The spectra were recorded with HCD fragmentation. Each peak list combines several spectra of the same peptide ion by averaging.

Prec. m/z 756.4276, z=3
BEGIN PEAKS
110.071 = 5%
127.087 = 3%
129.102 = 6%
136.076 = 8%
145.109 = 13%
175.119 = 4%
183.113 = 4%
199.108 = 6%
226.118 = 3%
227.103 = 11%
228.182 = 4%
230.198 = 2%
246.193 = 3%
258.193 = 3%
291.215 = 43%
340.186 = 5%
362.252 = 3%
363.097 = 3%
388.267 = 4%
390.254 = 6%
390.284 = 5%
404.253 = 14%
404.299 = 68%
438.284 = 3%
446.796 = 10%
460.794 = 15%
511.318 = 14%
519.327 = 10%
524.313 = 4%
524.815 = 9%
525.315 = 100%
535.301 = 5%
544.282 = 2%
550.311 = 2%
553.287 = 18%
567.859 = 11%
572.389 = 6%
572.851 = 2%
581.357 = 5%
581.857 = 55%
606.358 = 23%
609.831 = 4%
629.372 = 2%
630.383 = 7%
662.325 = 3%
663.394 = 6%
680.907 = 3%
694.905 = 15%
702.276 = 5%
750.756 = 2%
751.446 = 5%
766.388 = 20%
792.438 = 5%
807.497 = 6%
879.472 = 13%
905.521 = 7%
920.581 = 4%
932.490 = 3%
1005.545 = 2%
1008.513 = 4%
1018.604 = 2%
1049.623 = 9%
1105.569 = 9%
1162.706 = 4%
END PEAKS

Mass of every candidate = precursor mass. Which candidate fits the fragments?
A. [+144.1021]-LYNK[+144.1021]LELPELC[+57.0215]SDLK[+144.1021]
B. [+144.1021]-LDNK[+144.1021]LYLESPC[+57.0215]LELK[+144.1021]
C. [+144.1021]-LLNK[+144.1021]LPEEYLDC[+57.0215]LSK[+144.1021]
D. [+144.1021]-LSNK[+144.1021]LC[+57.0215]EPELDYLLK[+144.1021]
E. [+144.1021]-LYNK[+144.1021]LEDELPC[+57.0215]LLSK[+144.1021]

Chosen: A ([+144.1021]-LYNK[+144.1021]LELPELC[+57.0215]SDLK[+144.1021]). The matched b and y ions number 25 for A, 5 for B, 7 for C, 5 for D and 11 for E.

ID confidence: 99%
Peak assignments: b6++ at 525.32; y2 at 404.30; b7++ at 581.86; y1 at 291.22; y4 at 606.36; y5 at 766.39; y8++ at 553.29; b5++ at 460.79; b9++ at 694.91; b4++ at 404.25; y6 at 879.47; whole tag at 145.11; int. PE at 227.10; y3 at 519.33; b6 at 1049.62; y8 at 1105.57; immonium Y at 136.08; b8++ at 630.38; b4 at 807.50; int. YNK[+144.1021]L at 663.39; int. PE-CO at 199.11; int. ELP at 340.19; int. PELC[+57.0215]SD at 702.28; b10++ at 751.45; b3 at 535.30; b5 at 920.58; b7 at 1162.71; y7 at 1008.51; y9++ at 609.83; b1 at 258.19; b13++ at 932.49; int. C[+57.0215]SD at 363.10; y8-H2O++ at 544.28; a1 at 230.20; int. NK[+144.1021]LE at 629.37; b7-H2O++ at 572.85; int. YNK[+144.1021] at 550.31; y14++ at 1005.55; precursor-NH3+++ at 750.76